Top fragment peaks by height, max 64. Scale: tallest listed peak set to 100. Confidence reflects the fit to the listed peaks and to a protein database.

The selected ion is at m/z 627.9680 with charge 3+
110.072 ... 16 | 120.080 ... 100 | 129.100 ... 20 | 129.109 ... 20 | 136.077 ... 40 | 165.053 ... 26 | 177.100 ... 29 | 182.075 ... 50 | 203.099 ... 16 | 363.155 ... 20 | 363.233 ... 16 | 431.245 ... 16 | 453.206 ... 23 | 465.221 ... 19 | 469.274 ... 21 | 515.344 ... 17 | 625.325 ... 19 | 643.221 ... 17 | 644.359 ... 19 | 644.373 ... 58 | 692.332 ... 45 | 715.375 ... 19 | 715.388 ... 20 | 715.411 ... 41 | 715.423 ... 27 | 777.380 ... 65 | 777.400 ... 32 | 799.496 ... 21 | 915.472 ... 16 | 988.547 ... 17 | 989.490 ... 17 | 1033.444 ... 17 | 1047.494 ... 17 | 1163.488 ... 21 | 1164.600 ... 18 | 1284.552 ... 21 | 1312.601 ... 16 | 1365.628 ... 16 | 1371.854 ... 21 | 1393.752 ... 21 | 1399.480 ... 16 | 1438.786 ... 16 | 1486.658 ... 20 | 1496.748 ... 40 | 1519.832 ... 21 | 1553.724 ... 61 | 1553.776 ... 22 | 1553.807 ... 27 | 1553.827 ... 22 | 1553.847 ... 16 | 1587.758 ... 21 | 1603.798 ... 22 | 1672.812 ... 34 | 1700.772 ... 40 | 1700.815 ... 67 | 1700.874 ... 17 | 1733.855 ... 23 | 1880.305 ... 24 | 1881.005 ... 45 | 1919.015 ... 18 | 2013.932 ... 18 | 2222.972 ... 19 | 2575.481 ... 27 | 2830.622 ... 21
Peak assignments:
- imm H, 110.072
- imm F, 120.080
- imm Y, 136.077
- y1, 182.075
- b4, 453.206
- b12^2+, 692.332
- y12^2+, 715.375
- b14^2+, 777.380
- b11, 1312.601
- b12-H2O, 1365.628
- b13, 1496.748
- b14, 1553.776
- a15, 1672.812
- b15, 1700.815
Putative IDs:
  ISDHEATLRCWALGFY 45%
  LSDHEATLRCWALGFY 45%
The sequence fits with Ile and with Leu.

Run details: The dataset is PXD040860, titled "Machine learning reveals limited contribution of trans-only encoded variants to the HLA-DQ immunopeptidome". The sample analysed here came from Homo sapiens. Conditions of this sample: run type: fraction series; strain: IHW09052; material: HLA-homozygous B lymphoblastoid cells; medium: RPMI with 15% fetal bovine serum and sodium pyruvate; extract: HLA-DQ-bound peptides (SPVL3 antibody affinity eluate); fraction: RP-HPLC fraction 26. The peptides under study were measured in the absence of a protease digestion step. For these measurements the instrument was TripleTOF 5600.